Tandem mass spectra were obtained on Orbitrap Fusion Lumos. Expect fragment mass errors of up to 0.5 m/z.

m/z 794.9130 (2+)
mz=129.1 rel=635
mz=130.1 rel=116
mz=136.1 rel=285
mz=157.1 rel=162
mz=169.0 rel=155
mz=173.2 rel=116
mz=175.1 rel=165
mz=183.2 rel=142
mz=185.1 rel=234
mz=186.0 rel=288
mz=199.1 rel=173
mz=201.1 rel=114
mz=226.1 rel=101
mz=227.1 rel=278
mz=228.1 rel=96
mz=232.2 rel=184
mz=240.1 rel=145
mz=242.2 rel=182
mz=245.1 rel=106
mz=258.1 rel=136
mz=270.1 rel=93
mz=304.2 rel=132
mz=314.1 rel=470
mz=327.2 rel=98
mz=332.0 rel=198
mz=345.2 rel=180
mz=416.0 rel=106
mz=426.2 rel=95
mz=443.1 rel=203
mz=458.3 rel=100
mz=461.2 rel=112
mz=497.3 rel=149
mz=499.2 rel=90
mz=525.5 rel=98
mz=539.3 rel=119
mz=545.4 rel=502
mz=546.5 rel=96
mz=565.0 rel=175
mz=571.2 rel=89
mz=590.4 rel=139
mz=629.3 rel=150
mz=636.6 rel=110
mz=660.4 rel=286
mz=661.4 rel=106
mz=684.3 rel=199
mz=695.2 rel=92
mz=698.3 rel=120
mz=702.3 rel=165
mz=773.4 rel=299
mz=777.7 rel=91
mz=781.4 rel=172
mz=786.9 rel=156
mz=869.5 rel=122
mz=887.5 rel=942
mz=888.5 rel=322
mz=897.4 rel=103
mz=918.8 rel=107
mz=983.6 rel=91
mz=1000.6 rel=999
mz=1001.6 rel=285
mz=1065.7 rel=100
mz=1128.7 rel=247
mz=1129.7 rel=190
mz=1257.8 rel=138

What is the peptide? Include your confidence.
[Acetyl]-SDSEKLNLDSIIGR [high]

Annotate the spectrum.
175.1 (y1), 232.2 (y2), 345.2 (y3), 458.3 (y4), 545.4 (y5), 660.4 (y6), 773.4 (y7), 887.5 (y8), 1000.6 (y9), 1128.7 (y10), 565.0 (y10^2+), 1257.8 (y11), 245.1 (b2), 332.0 (b3), 461.2 (b4), 702.3 (b6), 157.1 (y1-H2O), 327.2 (y3-H2O), 869.5 (y8-H2O), 983.6 (y9-NH3), 227.1 (b2-H2O), 314.1 (b3-H2O), 443.1 (b4-H2O), 571.2 (b5-H2O), 684.3 (b6-H2O), 304.2 (a3), 546.5 (y5 iso1), 661.4 (y6 iso1), 888.5 (y8 iso1), 1001.6 (y9 iso1), 1129.7 (y10 iso1)